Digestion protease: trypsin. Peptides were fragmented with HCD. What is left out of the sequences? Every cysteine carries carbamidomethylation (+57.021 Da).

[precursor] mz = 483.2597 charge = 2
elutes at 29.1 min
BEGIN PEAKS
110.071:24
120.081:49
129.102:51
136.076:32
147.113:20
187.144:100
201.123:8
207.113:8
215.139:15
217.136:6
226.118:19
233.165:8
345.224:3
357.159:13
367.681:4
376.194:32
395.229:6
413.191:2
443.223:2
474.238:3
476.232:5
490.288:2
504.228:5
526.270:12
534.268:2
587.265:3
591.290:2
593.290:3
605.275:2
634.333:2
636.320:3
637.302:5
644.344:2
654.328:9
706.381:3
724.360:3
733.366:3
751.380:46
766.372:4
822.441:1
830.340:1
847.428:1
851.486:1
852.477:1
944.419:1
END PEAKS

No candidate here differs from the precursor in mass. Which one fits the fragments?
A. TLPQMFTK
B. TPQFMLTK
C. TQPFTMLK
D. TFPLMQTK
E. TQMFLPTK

A; TLPQMFTK.

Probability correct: 0.99
Peak labels:
120.081	imm(F)
129.102	y1-H2O+
147.113	y1+
187.144	a2+
215.139	b2+
226.118	int(PQ)
357.159	int(PQM)
367.681	y6-NH3++
376.194	y6++
395.229	y3+
504.228	int(PQMF)
526.270	y4+
605.275	int(PQMFT)
636.320	y5-H2O+
637.302	y5-NH3+
654.328	y5+
733.366	y6-H2O+
751.380	y6+